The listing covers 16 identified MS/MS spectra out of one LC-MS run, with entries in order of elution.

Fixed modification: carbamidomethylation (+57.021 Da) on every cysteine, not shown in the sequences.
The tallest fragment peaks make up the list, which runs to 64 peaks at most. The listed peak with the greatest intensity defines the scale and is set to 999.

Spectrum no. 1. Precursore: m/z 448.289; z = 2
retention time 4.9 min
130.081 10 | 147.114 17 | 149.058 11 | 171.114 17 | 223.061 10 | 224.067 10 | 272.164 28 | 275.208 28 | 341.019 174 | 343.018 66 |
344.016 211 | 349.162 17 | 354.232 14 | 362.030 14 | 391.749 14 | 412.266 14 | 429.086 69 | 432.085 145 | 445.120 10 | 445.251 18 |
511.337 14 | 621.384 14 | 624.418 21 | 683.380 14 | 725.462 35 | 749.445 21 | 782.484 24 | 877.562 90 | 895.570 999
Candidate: LGTLVHKK - 90%
Intensity explained: 58%
Cleavages seen: 7 of 7
Neutral mass: 894.563 Da
Peak assignments:
m/z 147.114: y1
m/z 171.114: b2
m/z 272.164: b3
m/z 275.208: y2
m/z 354.232: y6-H2O++
m/z 391.749: y7++
m/z 412.266: y3
m/z 511.337: y4
m/z 621.384: b6
m/z 624.418: y5
m/z 725.462: y6
m/z 782.484: y7
m/z 895.570: prec

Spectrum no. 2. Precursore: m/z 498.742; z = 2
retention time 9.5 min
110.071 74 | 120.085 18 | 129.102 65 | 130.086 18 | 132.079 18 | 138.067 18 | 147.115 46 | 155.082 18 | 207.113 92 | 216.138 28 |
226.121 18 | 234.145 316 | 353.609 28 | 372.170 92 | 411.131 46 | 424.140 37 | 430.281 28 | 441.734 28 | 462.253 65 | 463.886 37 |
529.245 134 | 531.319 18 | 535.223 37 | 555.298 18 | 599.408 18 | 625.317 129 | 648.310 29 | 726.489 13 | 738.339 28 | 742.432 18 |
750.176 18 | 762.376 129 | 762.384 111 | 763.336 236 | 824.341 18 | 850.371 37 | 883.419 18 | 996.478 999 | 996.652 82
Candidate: SFHYIDSK - 99%
Intensity explained: 75%
Cleavages seen: 6 of 7
Neutral mass: 995.469 Da
Peak assignments:
m/z 110.071: imm(H)
m/z 129.102: y1-H2O
m/z 130.086: y1-NH3
m/z 147.115: y1
m/z 207.113: a2
m/z 216.138: y2-H2O
m/z 234.145: y2
m/z 372.170: b3
m/z 462.253: y4
m/z 535.223: b4
m/z 625.317: y5
m/z 648.310: b5
m/z 762.376: y6
m/z 763.336: b6
m/z 850.371: b7
m/z 996.478: prec

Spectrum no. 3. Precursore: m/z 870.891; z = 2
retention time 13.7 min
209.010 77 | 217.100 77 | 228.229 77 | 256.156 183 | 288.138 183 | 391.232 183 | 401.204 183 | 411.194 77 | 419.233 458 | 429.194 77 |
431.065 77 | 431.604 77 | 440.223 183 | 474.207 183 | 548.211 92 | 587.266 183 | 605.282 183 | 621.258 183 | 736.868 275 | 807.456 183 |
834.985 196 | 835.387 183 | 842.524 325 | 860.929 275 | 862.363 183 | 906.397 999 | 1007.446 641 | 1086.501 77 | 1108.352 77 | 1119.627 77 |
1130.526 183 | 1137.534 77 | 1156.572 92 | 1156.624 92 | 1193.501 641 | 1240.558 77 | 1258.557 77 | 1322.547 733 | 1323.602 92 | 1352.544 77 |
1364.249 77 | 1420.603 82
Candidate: FSAIEGETPEQTM[Oxidation]ER - 90%
Intensity explained: 57%
Cleavages seen: 5 of 14
Neutral mass: 1739.767 Da
Peak assignments:
m/z 217.100: b2-H2O
m/z 288.138: b3-H2O
m/z 391.232: a4
m/z 401.204: internal SAIE
m/z 419.233: b4
m/z 429.194: internal IEGE
m/z 605.282: b6
m/z 835.387: b8
m/z 862.363: prec-NH3++
m/z 906.397: y7
m/z 1007.446: y8
m/z 1193.501: y10
m/z 1258.557: y11-CH4SO
m/z 1322.547: y11
m/z 1420.603: b13-NH3

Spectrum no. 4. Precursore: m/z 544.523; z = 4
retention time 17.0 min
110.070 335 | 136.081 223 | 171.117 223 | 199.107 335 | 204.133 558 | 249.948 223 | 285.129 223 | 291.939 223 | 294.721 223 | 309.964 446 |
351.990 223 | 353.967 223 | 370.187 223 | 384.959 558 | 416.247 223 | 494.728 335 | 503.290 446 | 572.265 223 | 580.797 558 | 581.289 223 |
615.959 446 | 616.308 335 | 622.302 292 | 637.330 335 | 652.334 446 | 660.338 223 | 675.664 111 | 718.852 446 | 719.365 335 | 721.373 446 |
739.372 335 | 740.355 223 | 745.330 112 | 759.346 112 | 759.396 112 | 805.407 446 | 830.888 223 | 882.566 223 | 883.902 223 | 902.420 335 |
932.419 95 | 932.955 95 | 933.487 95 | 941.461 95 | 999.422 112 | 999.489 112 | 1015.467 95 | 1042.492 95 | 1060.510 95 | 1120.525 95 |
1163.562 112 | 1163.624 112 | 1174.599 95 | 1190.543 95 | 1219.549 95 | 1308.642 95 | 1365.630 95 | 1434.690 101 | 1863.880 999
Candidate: TPIPENSYIFHAGTAEKDGK - 90%
Intensity explained: 36%
Cleavages seen: 8 of 19
Neutral mass: 2174.063 Da
Peak assignments:
m/z 110.070: imm(H)
m/z 199.107: b2
m/z 204.133: y2
m/z 572.265: y11-NH3++
m/z 580.797: y11++
m/z 637.330: y12++
m/z 652.334: b6
m/z 718.852: y13++
m/z 739.372: b7
m/z 805.407: y8
m/z 902.420: b8
m/z 1863.880: y17

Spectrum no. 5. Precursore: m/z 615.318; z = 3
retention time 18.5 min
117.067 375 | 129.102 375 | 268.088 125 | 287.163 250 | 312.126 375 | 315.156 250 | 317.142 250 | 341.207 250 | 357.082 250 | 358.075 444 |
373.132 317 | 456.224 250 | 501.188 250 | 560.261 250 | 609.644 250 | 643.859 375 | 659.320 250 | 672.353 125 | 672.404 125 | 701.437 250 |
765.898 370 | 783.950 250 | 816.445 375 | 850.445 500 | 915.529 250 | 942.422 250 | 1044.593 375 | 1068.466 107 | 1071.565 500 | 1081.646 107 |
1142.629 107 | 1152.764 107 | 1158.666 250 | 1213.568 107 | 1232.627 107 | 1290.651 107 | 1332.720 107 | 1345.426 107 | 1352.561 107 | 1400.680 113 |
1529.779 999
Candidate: GSGINEEIEVDIQQGKK - 90%
Intensity explained: 35%
Cleavages seen: 6 of 16
Neutral mass: 1842.932 Da
Peak assignments:
m/z 117.067: a2
m/z 129.102: y1-H2O
m/z 609.644: prec-NH3+++
m/z 643.859: y11++
m/z 701.437: y6
m/z 816.445: y7
m/z 850.445: y15++
m/z 915.529: y8
m/z 1529.779: y13

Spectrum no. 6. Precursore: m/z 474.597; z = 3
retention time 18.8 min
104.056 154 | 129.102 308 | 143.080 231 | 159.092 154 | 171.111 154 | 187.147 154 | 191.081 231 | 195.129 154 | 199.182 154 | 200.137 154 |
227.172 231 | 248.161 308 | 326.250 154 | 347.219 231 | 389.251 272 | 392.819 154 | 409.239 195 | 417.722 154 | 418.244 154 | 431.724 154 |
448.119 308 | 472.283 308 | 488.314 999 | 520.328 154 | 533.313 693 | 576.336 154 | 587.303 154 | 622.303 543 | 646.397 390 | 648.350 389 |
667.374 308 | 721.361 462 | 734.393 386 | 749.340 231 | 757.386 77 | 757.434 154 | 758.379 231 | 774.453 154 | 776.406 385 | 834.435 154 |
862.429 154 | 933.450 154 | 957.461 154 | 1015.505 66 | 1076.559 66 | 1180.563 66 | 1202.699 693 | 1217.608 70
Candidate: AKFATEQIWVTK - 99%
Intensity explained: 28%
Cleavages seen: 6 of 11
Neutral mass: 1420.769 Da
Peak assignments:
m/z 129.102: y1-H2O
m/z 159.092: imm(W)
m/z 200.137: b2
m/z 248.161: y2
m/z 418.244: b4
m/z 533.313: y4
m/z 646.397: y5
m/z 667.374: y11-NH3++
m/z 757.434: y6-NH3
m/z 758.379: b7-H2O
m/z 774.453: y6
m/z 776.406: b7

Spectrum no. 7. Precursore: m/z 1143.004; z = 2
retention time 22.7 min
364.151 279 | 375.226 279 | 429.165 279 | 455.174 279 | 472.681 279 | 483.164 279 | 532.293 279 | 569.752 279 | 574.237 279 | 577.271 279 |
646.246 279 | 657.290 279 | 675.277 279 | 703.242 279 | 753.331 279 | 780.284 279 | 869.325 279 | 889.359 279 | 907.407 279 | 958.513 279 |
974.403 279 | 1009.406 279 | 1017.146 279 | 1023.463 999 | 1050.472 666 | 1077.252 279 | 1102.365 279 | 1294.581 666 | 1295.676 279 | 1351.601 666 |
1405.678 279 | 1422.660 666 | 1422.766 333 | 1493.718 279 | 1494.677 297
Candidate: DAANGAYEAAGEAAGNAYDQVEK - 90%
Intensity explained: 34%
Cleavages seen: 6 of 22
Neutral mass: 2283.993 Da
Peak assignments:
m/z 375.226: y3
m/z 429.165: b5
m/z 646.246: b7-NH3
m/z 974.403: b11-NH3
m/z 1023.463: y9
m/z 1294.581: y12
m/z 1351.601: y13
m/z 1422.660: y14

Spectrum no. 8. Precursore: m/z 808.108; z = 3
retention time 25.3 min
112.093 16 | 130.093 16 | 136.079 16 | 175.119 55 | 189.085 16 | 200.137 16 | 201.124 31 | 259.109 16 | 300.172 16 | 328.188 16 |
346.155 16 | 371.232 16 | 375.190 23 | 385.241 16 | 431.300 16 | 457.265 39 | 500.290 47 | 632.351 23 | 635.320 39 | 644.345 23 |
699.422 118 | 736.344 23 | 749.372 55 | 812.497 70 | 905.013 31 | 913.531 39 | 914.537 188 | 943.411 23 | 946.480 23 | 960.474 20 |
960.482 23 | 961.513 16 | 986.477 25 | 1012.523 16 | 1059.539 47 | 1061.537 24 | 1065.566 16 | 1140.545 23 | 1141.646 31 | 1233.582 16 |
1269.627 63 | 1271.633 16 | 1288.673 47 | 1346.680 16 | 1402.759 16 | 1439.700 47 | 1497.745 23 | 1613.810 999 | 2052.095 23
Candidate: DLEQQPRPYAAIDLIAKEPVR - 90%
Intensity explained: 23%
Cleavages seen: 8 of 20
Neutral mass: 2421.302 Da
Peak assignments:
m/z 136.079: imm(Y)
m/z 175.119: y1
m/z 201.124: a2
m/z 500.290: y4
m/z 635.320: b11++
m/z 699.422: y6
m/z 749.372: b13++
m/z 812.497: y7
m/z 905.013: y16++
m/z 946.480: b8-H2O
m/z 1269.627: b11
m/z 1497.745: b13
m/z 2052.095: b18

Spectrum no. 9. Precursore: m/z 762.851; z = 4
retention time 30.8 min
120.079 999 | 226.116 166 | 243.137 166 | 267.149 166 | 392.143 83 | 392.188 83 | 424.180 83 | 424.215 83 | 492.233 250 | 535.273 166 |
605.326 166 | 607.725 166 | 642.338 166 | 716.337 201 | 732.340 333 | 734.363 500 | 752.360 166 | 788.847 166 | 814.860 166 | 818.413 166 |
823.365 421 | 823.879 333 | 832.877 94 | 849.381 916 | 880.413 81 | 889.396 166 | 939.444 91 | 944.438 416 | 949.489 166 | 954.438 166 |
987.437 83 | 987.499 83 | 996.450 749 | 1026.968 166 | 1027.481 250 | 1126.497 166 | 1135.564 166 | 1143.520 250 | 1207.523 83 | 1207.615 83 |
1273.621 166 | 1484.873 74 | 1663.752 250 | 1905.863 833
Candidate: LTADSSDKETHYDLSIEFFDEIDTEK - 90%
Intensity explained: 62%
Cleavages seen: 8 of 25
Neutral mass: 3047.375 Da
Peak assignments:
m/z 120.079: imm(F)
m/z 392.143: internal FDE
m/z 492.233: y4
m/z 605.326: y5
m/z 716.337: y6-H2O
m/z 734.363: y6
m/z 788.847: b14++
m/z 823.365: b15-H2O++
m/z 849.381: y7
m/z 880.413: b16-NH3++
m/z 944.438: b17-H2O++
m/z 996.450: y8
m/z 1026.968: b18++
m/z 1126.497: y9-NH3
m/z 1143.520: y9
m/z 1663.752: b15
m/z 1905.863: b17

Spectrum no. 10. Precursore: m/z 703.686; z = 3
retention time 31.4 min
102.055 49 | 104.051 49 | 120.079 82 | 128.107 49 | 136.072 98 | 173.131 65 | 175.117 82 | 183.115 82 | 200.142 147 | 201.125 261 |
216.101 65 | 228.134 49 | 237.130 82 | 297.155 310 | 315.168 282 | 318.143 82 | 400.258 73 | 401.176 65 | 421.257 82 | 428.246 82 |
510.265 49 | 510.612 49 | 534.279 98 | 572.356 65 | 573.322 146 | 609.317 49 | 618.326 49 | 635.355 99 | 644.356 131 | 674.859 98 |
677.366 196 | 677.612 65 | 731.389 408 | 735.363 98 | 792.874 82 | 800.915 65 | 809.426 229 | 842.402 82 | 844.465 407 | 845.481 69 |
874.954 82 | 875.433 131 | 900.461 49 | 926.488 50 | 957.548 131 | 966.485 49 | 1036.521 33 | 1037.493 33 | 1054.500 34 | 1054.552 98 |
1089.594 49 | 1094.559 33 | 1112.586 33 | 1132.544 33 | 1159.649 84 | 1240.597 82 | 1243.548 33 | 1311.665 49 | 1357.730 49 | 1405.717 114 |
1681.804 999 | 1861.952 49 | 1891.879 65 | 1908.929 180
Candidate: VTNLPDGTAWQDFKDFVR - 99%
Intensity explained: 47%
Cleavages seen: 11 of 17
Neutral mass: 2108.036 Da
Peak assignments:
m/z 120.079: imm(F)
m/z 173.131: a2
m/z 175.117: y1
m/z 183.115: b2-H2O
m/z 200.142: internal NL-CO
m/z 201.125: b2
m/z 228.134: internal NL
m/z 297.155: b3-H2O
m/z 315.168: b3
m/z 400.258: a4
m/z 421.257: y3
m/z 428.246: b4
m/z 735.363: y12++
m/z 792.874: y13++
m/z 926.488: y7
m/z 1036.521: y8-H2O
m/z 1037.493: b10-H2O
m/z 1054.552: y8
m/z 1240.597: y9
m/z 1311.665: y10
m/z 1681.804: y14
m/z 1891.879: y16-NH3
m/z 1908.929: y16

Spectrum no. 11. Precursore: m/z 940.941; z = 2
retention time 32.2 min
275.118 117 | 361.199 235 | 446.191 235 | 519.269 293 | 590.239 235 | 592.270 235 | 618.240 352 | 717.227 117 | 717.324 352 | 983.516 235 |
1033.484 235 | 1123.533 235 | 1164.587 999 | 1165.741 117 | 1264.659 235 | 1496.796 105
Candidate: VGDWCVPTSVNFGTWR - 90%
Intensity explained: 49%
Cleavages seen: 4 of 15
Neutral mass: 1879.867 Da
Peak assignments:
m/z 361.199: y2
m/z 519.269: y4
m/z 590.239: a5
m/z 618.240: b5
m/z 1164.587: y10

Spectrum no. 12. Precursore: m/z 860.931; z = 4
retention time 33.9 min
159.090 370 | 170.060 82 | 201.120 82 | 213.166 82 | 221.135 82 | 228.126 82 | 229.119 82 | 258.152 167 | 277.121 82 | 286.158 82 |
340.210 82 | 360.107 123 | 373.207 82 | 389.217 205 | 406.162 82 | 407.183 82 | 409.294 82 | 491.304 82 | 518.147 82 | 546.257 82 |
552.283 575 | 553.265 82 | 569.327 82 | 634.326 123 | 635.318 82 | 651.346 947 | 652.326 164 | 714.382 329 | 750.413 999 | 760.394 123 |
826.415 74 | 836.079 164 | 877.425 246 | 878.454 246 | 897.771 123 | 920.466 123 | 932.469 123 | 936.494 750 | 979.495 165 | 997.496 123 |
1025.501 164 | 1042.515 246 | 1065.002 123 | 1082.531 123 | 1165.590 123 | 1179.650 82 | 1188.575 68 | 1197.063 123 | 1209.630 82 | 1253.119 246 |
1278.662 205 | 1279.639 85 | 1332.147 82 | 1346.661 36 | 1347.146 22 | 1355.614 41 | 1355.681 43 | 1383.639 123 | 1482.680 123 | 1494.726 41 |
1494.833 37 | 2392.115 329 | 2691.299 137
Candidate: [Acetyl]-SDDLKLYTFEEVSKHNTINDLWVVYNQK - 90%
Intensity explained: 59%
Cleavages seen: 12 of 27
Neutral mass: 3439.695 Da
Peak assignments:
m/z 159.090: imm(W)
m/z 229.119: internal DL
m/z 277.121: internal FE
m/z 286.158: internal WV
m/z 360.107: b3
m/z 389.217: y3
m/z 406.162: internal FEE
m/z 552.283: y4
m/z 634.326: y5-NH3
m/z 651.346: y5
m/z 750.413: y6
m/z 877.425: b7
m/z 897.771: b22+++
m/z 936.494: y7
m/z 1025.501: b17++
m/z 1253.119: b21++
m/z 1278.662: y10
m/z 1355.681: y22-NH3++
m/z 1383.639: b11
m/z 1482.680: b12
m/z 2392.115: b20
m/z 2691.299: b22

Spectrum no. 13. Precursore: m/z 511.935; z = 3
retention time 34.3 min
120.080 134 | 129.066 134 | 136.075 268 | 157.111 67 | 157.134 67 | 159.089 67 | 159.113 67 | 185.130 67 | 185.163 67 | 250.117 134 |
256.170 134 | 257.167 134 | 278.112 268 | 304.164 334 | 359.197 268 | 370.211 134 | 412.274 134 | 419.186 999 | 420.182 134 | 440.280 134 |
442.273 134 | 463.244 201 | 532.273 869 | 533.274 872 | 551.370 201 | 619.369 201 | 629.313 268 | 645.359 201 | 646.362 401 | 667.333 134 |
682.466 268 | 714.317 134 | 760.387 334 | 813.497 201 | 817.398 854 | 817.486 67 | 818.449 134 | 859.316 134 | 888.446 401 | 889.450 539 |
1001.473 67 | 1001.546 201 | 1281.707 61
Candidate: NYIAAIAGDLIDER - 99%
Intensity explained: 64%
Cleavages seen: 9 of 13
Neutral mass: 1532.783 Da
Peak assignments:
m/z 129.066: internal AG
m/z 136.075: imm(Y)
m/z 157.134: internal IA-CO
m/z 185.130: internal IA
m/z 250.117: a2
m/z 278.112: b2
m/z 304.164: y2
m/z 419.186: y3
m/z 532.273: y4
m/z 533.274: b5
m/z 645.359: y5
m/z 646.362: b6
m/z 760.387: y6
m/z 817.398: y7
m/z 888.446: y8
m/z 889.450: b9

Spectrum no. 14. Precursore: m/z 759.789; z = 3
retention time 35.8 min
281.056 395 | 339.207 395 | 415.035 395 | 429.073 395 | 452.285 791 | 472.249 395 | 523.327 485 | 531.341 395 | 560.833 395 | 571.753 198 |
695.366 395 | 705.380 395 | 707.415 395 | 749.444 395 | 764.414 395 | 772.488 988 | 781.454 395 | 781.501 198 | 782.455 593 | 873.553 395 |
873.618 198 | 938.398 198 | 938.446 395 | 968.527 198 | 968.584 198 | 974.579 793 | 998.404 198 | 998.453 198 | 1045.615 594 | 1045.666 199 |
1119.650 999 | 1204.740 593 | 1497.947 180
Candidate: SKQQPLVPIGALATTGAIILASK - 90%
Intensity explained: 45%
Cleavages seen: 8 of 22
Neutral mass: 2276.345 Da
Peak assignments:
m/z 452.285: internal PIGAL
m/z 472.249: b4
m/z 531.341: y5
m/z 764.414: b7-NH3
m/z 772.488: y8
m/z 781.454: b7
m/z 873.553: y9
m/z 974.579: y10
m/z 1045.615: y11
m/z 1119.650: b11

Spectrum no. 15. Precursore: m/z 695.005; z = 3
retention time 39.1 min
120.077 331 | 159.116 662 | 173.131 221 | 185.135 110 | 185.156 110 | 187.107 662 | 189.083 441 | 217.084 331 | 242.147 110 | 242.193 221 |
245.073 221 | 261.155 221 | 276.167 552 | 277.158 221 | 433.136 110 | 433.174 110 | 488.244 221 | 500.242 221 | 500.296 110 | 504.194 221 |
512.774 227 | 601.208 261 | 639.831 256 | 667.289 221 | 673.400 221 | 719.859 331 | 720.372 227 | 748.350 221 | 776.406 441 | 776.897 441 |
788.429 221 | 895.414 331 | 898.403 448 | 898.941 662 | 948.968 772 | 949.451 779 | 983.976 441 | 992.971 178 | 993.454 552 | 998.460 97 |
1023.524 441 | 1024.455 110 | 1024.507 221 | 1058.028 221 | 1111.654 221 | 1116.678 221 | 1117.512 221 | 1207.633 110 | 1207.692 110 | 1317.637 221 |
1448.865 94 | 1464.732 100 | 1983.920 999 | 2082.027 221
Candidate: VSTDELCAAIKDIFEDTR - 99%
Intensity explained: 33%
Cleavages seen: 9 of 17
Neutral mass: 2081.993 Da
Peak assignments:
m/z 187.107: b2
m/z 276.167: y2
m/z 639.831: y11++
m/z 719.859: y12++
m/z 776.406: y13++
m/z 895.414: y7
m/z 948.968: y16++
m/z 983.976: y17-NH3++
m/z 1023.524: y8
m/z 1207.633: y10
m/z 1983.920: y17

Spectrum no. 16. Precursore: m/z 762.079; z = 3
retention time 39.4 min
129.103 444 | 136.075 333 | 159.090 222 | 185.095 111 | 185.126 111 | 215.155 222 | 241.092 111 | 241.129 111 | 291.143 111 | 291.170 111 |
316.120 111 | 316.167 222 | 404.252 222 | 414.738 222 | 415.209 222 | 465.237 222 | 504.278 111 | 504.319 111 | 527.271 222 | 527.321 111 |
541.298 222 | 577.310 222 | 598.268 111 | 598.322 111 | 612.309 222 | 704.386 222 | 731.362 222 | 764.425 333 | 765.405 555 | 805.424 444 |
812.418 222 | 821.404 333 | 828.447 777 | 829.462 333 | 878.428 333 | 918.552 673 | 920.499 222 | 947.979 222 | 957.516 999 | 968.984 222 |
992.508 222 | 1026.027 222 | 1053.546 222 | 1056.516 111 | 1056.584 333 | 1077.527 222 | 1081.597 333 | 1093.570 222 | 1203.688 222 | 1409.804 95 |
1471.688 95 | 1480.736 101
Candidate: SPLPDVPVIYFVEPTVENIR - 90%
Intensity explained: 26%
Cleavages seen: 6 of 19
Neutral mass: 2283.215 Da
Peak assignments:
m/z 136.075: imm(Y)
m/z 185.095: b2
m/z 414.738: y7++
m/z 829.462: y14-H2O++
m/z 918.552: b9
m/z 957.516: y8
m/z 1056.584: y9
m/z 1081.597: b10

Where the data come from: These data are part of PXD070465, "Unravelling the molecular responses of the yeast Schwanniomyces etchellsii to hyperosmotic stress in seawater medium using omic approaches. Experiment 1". Experimental condition: organism: Schwanniomyces etchellsii; strain: CECT 11406; material: yeast cells. The proteins were cleaved with trypsin. The measurements were made on TripleTOF 6600+.